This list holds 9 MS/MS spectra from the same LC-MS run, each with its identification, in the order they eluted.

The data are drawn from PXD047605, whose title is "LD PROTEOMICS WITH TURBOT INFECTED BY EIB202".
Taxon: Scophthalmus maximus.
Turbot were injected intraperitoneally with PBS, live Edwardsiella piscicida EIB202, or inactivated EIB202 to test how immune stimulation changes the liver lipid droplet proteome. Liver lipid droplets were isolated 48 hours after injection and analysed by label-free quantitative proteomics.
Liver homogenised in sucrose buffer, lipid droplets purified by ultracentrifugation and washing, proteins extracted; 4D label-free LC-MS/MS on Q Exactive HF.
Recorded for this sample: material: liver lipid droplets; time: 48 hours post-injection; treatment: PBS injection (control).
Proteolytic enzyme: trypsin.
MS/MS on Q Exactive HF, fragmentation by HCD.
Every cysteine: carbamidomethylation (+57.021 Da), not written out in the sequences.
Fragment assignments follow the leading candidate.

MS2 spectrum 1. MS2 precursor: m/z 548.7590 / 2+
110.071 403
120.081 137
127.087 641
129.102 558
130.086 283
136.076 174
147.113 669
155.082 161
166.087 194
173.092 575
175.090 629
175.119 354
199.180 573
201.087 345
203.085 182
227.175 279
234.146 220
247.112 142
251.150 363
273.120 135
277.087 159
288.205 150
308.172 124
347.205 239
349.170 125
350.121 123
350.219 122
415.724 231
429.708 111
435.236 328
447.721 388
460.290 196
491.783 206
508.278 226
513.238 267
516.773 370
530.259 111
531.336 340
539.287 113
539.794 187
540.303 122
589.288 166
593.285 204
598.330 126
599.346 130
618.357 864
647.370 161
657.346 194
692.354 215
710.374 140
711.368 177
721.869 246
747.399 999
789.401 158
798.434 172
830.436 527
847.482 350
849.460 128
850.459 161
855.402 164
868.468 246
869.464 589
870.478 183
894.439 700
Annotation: y1 +R 175.119; y3 +TA 347.205; y4 +L 460.290; y6 +SA 618.357; y7 +E 747.399; y8 +M(ox) 894.439; y8 2+ 447.721; y9 2+ +M 513.238; b2 +AM 203.085; b3 +M(ox) 350.121; y8-CH4SO 830.436; y8-CH4SO 2+ 415.724; a2 175.090
Candidates: {"AMM(ox)ESALTAR": "near certain, 99%"}

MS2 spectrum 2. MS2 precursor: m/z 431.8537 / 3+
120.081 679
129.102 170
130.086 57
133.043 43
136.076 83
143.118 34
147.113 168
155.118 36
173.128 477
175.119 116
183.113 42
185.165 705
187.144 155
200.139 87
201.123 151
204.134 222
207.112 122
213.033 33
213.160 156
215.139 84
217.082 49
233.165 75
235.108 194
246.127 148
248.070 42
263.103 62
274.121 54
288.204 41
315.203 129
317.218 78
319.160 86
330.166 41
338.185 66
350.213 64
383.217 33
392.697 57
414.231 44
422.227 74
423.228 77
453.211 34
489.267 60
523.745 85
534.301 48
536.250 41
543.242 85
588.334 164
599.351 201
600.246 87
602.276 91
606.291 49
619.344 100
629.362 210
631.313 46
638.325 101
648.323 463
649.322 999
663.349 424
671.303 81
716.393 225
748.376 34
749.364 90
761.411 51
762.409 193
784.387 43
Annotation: y1 +R 175.119; y3 +HA 383.217; y4 +C 543.242; y5 +Q 671.303; y6 +L 784.387; y6 2+ 392.697; y8 2+ +FD 523.745; b2 +SC 248.070; Imm-F 120.081; Imm-C(cam) 133.043
Candidates: {"SCFDLQCHAR": "very likely, 90%"}

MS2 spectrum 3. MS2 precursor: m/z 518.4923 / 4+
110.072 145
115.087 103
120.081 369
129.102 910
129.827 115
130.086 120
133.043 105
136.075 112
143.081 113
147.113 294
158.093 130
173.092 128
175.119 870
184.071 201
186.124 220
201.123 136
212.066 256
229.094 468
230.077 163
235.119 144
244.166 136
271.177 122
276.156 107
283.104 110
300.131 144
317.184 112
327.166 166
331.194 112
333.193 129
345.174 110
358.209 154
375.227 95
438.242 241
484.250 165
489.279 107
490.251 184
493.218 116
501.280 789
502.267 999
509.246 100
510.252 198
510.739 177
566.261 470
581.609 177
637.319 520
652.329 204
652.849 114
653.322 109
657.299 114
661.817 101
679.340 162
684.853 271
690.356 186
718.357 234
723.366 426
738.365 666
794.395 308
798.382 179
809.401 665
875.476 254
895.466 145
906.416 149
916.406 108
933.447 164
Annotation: y1 +K 147.113; y2 +P 244.166; y11 2+ 661.817; y12 2+ +L 718.357; y13 2+ +C 798.382; y14 3+ +F 581.609; b2 +ND 230.077; y1-H2O 129.102; y1-NH3 130.086; y5-NH3 652.329; b2-H2O 212.066; Imm-H 110.072; Imm-F 120.081; Imm-C(cam) 133.043
Candidates: {"NDVFCLQSHDSVHCKPK": "very likely, 90%"}

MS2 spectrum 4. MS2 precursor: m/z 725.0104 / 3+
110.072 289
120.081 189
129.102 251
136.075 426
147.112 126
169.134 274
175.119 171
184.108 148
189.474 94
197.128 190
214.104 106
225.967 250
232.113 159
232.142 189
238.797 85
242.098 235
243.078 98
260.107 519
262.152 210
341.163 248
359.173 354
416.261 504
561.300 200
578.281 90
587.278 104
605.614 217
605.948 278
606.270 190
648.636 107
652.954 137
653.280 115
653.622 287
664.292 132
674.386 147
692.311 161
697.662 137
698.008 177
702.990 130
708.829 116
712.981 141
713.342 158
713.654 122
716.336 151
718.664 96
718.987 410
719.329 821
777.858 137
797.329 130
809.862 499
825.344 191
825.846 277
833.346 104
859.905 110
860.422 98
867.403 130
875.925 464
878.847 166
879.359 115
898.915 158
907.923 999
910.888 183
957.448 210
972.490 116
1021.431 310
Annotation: y1 +R 175.119; y2 +S 262.152; y5 +AEV 561.300; y6 +L 674.386; y10 2+ 587.278; y12 2+ +QD 708.829; y14 2+ +SD 809.862; y16 2+ +PV 907.923; y16 3+ 605.614; y17 2+ +V 957.448; b2 +QM 260.107; b3 +V 359.173; y10-H2O 2+ 578.281; y14-CH4SO 2+ 777.858; y16-CH4SO 2+ 875.925; y16-H2O 2+ 898.915; b2-H2O 242.098; b2-NH3 243.078; b3-H2O 341.163; b8-H2O 867.403; a2 232.113; precursor-NH3 3+ 719.329; internal VP-CO 169.134; internal VP 197.128; Imm-H 110.072; y16 3+ isotope 605.948
Candidates: {"QMVPVSDQDM(ox)NTHLAEVSR": "very likely, 90%"}

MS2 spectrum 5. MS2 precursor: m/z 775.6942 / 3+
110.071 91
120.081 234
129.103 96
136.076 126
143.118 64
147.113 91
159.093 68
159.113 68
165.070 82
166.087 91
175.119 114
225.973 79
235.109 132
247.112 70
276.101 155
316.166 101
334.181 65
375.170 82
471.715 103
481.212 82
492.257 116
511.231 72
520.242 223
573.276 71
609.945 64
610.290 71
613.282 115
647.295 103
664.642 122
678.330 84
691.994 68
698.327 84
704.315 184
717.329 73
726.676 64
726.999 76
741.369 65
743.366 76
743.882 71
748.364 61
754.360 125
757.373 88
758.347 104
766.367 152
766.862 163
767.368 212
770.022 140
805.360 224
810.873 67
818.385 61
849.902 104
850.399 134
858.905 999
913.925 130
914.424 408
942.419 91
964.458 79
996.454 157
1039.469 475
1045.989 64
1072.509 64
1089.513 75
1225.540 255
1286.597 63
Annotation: y1 +R 175.119; y5 647.295; y6 +G 704.315; y7 +T 805.360; y8 +H 942.419; y8 2+ 471.715; y9 +P 1039.469; y9 2+ 520.242; y10 2+ +W 613.282; y15 2+ 858.905; y17 2+ +M(ox)Q 996.454; y17 3+ 664.642; y18 2+ +V 1045.989; y19 2+ +S 1089.513; y19 3+ 726.676; b2 +FS 235.109; b3 +V 334.181; b4 +M(ox) 481.212; b11 1286.597; y9-H2O 2+ 511.231; y15-H2O 2+ 849.902; y15-NH3 2+ 850.399; y16-H2O 2+ 913.925; y16-NH3 2+ 914.424; y17-CH4SO 2+ 964.458; b3-H2O 316.166; precursor-CH4SO 3+ 754.360; precursor-NH3 3+ 770.022; internal VM(ox) 247.112; internal M(ox)Q 276.101; internal VM(ox)Q 375.170; internal PGTHV 492.257; Imm-H 110.071; Imm-F 120.081; Imm-W 159.093
Candidates: {"FSVM(ox)QPGTHVWPHTGPTNCR": "near certain, 99%"}

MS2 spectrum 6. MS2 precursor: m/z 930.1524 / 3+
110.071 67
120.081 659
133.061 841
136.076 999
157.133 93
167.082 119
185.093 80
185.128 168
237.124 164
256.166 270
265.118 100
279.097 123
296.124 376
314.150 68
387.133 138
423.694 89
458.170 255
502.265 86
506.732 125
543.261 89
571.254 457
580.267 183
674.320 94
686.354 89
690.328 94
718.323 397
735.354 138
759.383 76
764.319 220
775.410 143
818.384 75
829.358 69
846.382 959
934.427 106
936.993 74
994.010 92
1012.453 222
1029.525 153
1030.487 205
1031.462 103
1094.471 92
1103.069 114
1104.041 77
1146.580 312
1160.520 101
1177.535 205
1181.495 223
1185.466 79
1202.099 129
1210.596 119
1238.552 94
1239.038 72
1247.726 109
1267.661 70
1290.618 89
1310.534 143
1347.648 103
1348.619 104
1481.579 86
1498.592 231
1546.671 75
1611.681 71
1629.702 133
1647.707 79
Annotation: y6 775.410; y13 2+ 759.383; y17 2+ 994.010; y18 2+ +A 1029.525; y19 2+ +F 1103.069; y20 2+ +S 1146.580; y21 2+ +Q 1210.596; b2 +IA 185.128; b3 +A 256.166; y11-H2O 2+ 686.354; y21-NH3 2+ 1202.099; a2 157.133; Imm-H 110.071; Imm-F 120.081; Imm-Y 136.076
Candidates: {"IAALQSFADQLIGADHYAKPEIFNR": "very likely, 90%"}

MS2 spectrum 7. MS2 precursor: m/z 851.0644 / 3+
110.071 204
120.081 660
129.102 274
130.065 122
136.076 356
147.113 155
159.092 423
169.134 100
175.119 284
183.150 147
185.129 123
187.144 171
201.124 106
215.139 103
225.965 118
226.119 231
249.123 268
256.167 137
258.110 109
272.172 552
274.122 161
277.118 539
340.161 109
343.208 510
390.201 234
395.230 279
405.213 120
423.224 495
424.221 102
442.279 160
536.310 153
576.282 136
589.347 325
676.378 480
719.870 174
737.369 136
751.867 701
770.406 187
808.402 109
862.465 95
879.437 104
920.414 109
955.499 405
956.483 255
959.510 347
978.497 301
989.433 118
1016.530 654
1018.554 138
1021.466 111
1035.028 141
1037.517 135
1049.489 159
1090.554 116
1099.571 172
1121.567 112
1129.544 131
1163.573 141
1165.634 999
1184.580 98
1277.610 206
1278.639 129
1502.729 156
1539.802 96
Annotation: y1 +R 175.119; y2 +P 272.172; y3 +A 343.208; y4 +V 442.279; y5 +F 589.347; y6 +S 676.378; y7 +W 862.465; y8 +P 959.510; y9 +G 1016.530; y10 +M(ox) 1163.573; y11 +N 1277.610; y13 +PQ 1502.729; y13 2+ 751.867; b2 +EF 277.118; b3 +I 390.201; b4 +W 576.282; b7 +SQE 920.414; y7-NH3 2+ 423.224; y10-CH4SO 1099.571; y13-CH4SO 2+ 719.870; a2 249.123; internal PQ 226.119; internal QE 258.110; internal PQN 340.161; internal SFVA 405.213; Imm-F 120.081; Imm-W 159.092
Candidates: {"EFIWSQEEPQNM(ox)GPWSFVAPR": "near certain, 99%"}

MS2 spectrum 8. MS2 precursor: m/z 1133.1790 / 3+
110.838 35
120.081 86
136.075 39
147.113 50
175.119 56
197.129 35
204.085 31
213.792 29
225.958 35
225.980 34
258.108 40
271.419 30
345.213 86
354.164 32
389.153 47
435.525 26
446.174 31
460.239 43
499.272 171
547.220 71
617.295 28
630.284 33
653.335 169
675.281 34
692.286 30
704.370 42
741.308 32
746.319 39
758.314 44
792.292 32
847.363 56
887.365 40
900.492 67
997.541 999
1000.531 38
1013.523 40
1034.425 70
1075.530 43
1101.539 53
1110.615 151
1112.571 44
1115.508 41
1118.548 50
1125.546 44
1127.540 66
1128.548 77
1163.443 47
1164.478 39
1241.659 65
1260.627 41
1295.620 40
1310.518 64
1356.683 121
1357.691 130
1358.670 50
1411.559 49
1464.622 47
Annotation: y1 +K 147.113; y3 +PT 345.213; y4 +D 460.239; y6 +LM 704.370; y8 +PV 900.492; y9 +P 997.541; y9 2+ 499.272; y10 +L 1110.615; y11 +M 1241.659; y12 +D 1356.683; b6 758.314; b9 +M(ox)EE 1163.443; b10 +F 1310.518; b11 +T 1411.559; b3-H2O 354.164; b6-NH3 741.308; internal PV 197.129; internal EQ 258.108; internal PPVLMD 653.335; Imm-F 120.081; y12 isotope 1357.691
Candidates: {"ELEQEEM(ox)EEFTAQTGCLDMLPPVLMDPTK": "very likely, 90%"}

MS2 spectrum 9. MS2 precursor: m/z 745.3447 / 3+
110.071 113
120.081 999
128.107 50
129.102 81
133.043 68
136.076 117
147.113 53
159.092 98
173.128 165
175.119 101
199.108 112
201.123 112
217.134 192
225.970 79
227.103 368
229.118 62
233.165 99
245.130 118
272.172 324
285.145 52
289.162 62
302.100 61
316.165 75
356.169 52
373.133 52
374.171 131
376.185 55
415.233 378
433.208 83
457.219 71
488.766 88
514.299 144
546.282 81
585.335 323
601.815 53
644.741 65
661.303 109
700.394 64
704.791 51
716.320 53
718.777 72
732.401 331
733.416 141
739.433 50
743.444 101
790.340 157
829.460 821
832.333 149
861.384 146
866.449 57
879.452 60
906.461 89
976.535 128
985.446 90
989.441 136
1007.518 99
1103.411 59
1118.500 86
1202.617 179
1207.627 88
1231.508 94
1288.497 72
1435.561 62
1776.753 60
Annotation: y1 +R 175.119; y2 +N 289.162; y4 +WA 546.282; y5 +D 661.303; y6 +E 790.340; y7 +A 861.384; y8 +Q 989.441; y9 +E 1118.500; b3 +DGE 302.100; b4 +A 373.133; b7 +TEL 716.320; b10-H2O 985.446; Imm-W 159.092
Candidates: {"DGEATELSTVLEQAEDWANR": "very likely, 90%"}